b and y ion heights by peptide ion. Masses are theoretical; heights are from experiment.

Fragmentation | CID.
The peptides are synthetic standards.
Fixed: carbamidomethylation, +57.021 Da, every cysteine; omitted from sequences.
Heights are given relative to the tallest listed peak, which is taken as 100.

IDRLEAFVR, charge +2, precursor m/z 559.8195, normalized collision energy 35
175.119=6 y1
229.118=1 b2
274.187=1 y2
311.171=1 y5²⁺
314.177=1 b5²⁺
385.219=5 b3
421.256=2 y3
423.229=1 b7²⁺
445.764=100 y7²⁺
472.764=1 b8²⁺
492.293=19 y4
498.303=1 b4
503.277=3 y8²⁺
621.336=7 y5
627.346=13 b5
698.383=3 b6
734.420=14 y6
845.452=11 b7
890.521=1 y7
944.520=15 b8
1005.548=1 y8

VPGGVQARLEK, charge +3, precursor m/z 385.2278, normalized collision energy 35
147.113=1 y1
197.128=4 b2
254.150=1 b3
276.155=1 y2
308.692=1 y5²⁺
311.171=1 b4
389.239=1 y3
410.240=1 b5
422.256=1 y7²⁺
439.764=1 b9²⁺
450.767=1 y8²⁺
479.277=34 y9²⁺
504.285=5 b10²⁺
527.804=100 y10²⁺
538.298=1 b6
545.341=1 y4
609.336=1 b7
616.378=1 y5
744.436=1 y6
765.437=1 b8
900.526=1 y8

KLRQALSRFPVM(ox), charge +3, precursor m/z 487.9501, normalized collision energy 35
166.053=22 y1
199.647=1 b3²⁺
242.186=1 b2
263.677=1 b4²⁺
265.122=2 y2
299.195=3 b5²⁺
333.176=12 y5²⁺
355.737=18 b6²⁺
362.174=9 y3
376.692=1 y6²⁺
398.287=1 b3
399.253=1 b7²⁺
433.234=14 y7²⁺
468.752=7 y8²⁺
477.304=6 b8²⁺
509.243=4 y4
526.346=1 b4
532.781=1 y9²⁺
550.838=11 b9²⁺
597.383=3 b5
599.364=6 b10²⁺
610.832=11 y10²⁺
648.899=100 b11²⁺
665.344=4 y5
667.374=34 y11²⁺
710.467=1 b6
752.376=26 y6
797.499=1 b7
865.460=3 y7
936.497=1 y8
953.600=1 b8
1064.556=1 y9
1220.657=1 y10

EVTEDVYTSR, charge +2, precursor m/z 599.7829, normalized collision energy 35
175.119=1 y1
229.118=5 b2
262.151=10 y2
313.169=1 y5²⁺
330.166=1 b3
363.199=39 y3
370.682=1 y6²⁺
435.204=1 y7²⁺
459.209=2 b4
485.727=30 y8²⁺
526.262=100 y4
535.262=1 y9²⁺
574.235=3 b5
625.330=21 y5
673.304=6 b6
740.357=37 y6
836.367=3 b7
869.400=13 y7
937.415=2 b8
970.448=32 y8
1024.447=1 b9
1069.516=1 y9

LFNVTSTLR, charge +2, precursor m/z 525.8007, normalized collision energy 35
175.119=2 y1
261.160=22 b2
288.203=3 y2
289.169=1 y5²⁺
338.703=1 y6²⁺
375.203=21 b3
389.251=9 y3
395.725=4 y7²⁺
469.259=5 y8²⁺
474.271=38 b4
476.283=26 y4
575.319=10 b5
577.330=89 y5
662.351=3 b6
676.399=24 y6
763.398=1 b7
790.442=100 y7
876.483=2 b8
937.510=4 y8

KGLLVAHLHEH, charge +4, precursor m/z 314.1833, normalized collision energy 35
141.398=1 y3³⁺
143.063=1 y2²⁺
150.108=1 b3²⁺
156.077=7 y1
179.092=1 y4³⁺
186.124=1 b2
206.650=1 b4²⁺
224.779=1 y5³⁺
240.490=1 b7³⁺
248.458=4 y6³⁺
256.184=1 b5²⁺
268.135=3 y4²⁺
278.185=1 b8³⁺
281.480=21 y7³⁺
285.119=2 y2
291.702=2 b6²⁺
299.208=26 b3
319.175=1 y8³⁺
323.871=1 b9³⁺
336.664=9 y5²⁺
356.870=1 y9³⁺
360.232=1 b7²⁺
372.183=100 y6²⁺
375.877=3 y10³⁺
412.292=29 b4
421.717=61 y7²⁺
422.178=35 y3
478.259=6 y8²⁺
485.303=1 b9²⁺
511.360=1 b5
535.262=3 y4
563.312=1 y10²⁺
582.397=1 b6
672.321=1 y5
719.456=1 b7
743.358=1 y6

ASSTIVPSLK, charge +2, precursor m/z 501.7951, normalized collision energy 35
147.113=1 y1
159.076=4 b2
246.108=1 b3
260.197=1 y2
272.179=1 y5²⁺
347.156=7 b4
347.229=7 y3
379.245=1 y7²⁺
422.761=24 y8²⁺
444.282=51 y4
460.240=41 b5
466.277=3 y9²⁺
543.350=100 y5
559.309=21 b6
656.361=35 b7
656.434=35 y6
743.393=1 b8
757.482=14 y7
844.514=20 y8
856.477=2 b9
931.546=1 y9

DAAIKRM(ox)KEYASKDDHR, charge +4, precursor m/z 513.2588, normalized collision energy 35
156.593=1 y2²⁺
175.119=6 y1
181.415=1 y4³⁺
187.071=5 b2
214.106=2 y3²⁺
219.134=1 b6³⁺
224.114=1 y5³⁺
253.124=1 y6³⁺
258.108=5 b3
268.146=1 b7³⁺
271.620=3 y4²⁺
276.803=1 y7³⁺
312.178=46 y2
328.198=1 b6²⁺
331.158=1 y8³⁺
335.667=1 y5²⁺
353.859=1 b9³⁺
371.193=1 b4
379.183=1 y6²⁺
408.213=1 b10³⁺
414.702=1 y7²⁺
416.870=1 y10³⁺
427.205=5 y3
431.892=1 b11³⁺
465.763=5 b8²⁺
465.882=1 y11³⁺
496.233=9 y8²⁺
499.287=2 b5
503.601=13 b13³⁺
530.284=2 b9²⁺
541.943=26 b14³⁺
542.232=26 y4
560.614=11 y13³⁺
560.755=11 y9²⁺
580.286=100 b15³⁺
598.309=11 y14³⁺
611.816=3 b10²⁺
621.988=16 y15³⁺
624.802=1 y10²⁺
625.972=14 b16³⁺
647.335=4 b11²⁺
670.327=2 y5
690.851=5 b12²⁺
698.320=1 y11²⁺
754.898=7 b13²⁺
757.359=1 y6
802.424=1 b7
812.412=3 b14²⁺
828.396=1 y7
840.418=1 y13²⁺
869.925=1 b15²⁺
930.519=1 b8
991.459=1 y8
1059.562=1 b9
1120.502=1 y9
1222.625=1 b10

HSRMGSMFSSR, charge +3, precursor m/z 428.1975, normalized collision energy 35
175.095=6 y3²⁺
175.119=6 y1
191.103=3 b3²⁺
225.098=3 b2
262.151=3 y2
285.134=3 b5²⁺
314.150=4 y5²⁺
328.650=5 b6²⁺
349.183=27 y3
357.666=36 y6²⁺
381.199=2 b3
386.176=2 y7²⁺
394.171=12 b7²⁺
451.697=1 y8²⁺
467.705=6 b8²⁺
496.251=28 y4
511.221=10 b9²⁺
512.240=4 b4
529.747=8 y9²⁺
554.737=5 b10²⁺
569.261=7 b5
573.263=100 y10²⁺
627.292=6 y5
656.293=2 b6
714.324=4 y6
771.345=2 y7
787.334=3 b7
902.386=2 y8
934.402=1 b8
1021.434=1 b9

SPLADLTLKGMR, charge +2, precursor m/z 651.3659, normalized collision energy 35
185.092=1 b2
298.176=22 b3
306.159=7 y2
353.207=12 y6²⁺
363.181=56 y3
369.213=22 b4
409.749=11 y7²⁺
467.263=16 y8²⁺
470.279=4 b9²⁺
484.240=36 b5
491.276=39 y4
498.790=3 b10²⁺
502.781=35 y9²⁺
559.324=69 y10²⁺
564.310=12 b11²⁺
597.324=19 b6
604.360=36 y5
607.850=42 y11²⁺
698.372=12 b7
705.408=85 y6
811.456=26 b8
818.492=73 y7
933.519=100 y8
939.551=8 b9
996.572=5 b10
1004.556=81 y9
1117.640=30 y10
1127.613=17 b11
1214.693=1 y11

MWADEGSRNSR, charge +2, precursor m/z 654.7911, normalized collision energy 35
262.151=3 y2
310.167=1 y5²⁺
318.127=14 b2
338.678=16 y6²⁺
376.194=9 y3
389.164=4 b3
403.199=100 y7²⁺
460.713=6 y8²⁺
467.198=1 b8²⁺
496.231=5 y9²⁺
504.191=5 b4
524.219=2 b9²⁺
532.295=2 y4
589.271=8 y10²⁺
619.327=2 y5
633.234=17 b5
676.349=9 y6
690.255=1 b6
777.287=1 b7
805.391=6 y7
920.418=3 y8
933.388=5 b8
991.455=3 y9
1047.431=2 b9
1134.463=8 b10
1177.534=1 y10

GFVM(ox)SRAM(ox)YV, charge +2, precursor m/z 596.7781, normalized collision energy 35
205.097=4 b2
281.150=30 y2
304.166=7 b3
328.165=1 y5²⁺
383.189=1 b7²⁺
428.185=10 y3
445.199=2 y7²⁺
451.201=9 b4
456.707=10 b8²⁺
494.733=38 y8²⁺
499.222=12 y4
538.233=100 b5
538.239=100 b9²⁺
568.267=24 y9²⁺
655.323=5 y5
694.334=20 b6
742.355=21 y6
765.371=15 b7
889.391=24 y7
912.407=65 b8
988.459=5 y8
1075.470=3 b9
1135.527=1 y9

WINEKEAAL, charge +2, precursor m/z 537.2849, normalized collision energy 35
203.139=7 y2
274.176=1 y3
300.171=25 b2
336.179=1 b5²⁺
387.703=1 y7²⁺
403.219=1 y4
414.214=6 b3
436.219=3 b7²⁺
444.245=1 y8²⁺
471.738=34 b8²⁺
531.314=4 y5
543.256=4 b4
660.356=9 y6
671.351=2 b5
774.399=100 y7
800.394=3 b6
871.431=17 b7
887.483=5 y8
942.468=30 b8

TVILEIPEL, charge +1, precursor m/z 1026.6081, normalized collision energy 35
314.207=2 b3
358.197=6 y3
427.292=3 b4
471.281=7 y4
556.334=34 b5
600.324=2 y5
669.418=100 b6
713.408=2 y6
766.471=3 b7
826.492=2 y7
895.513=16 b8
925.560=1 y8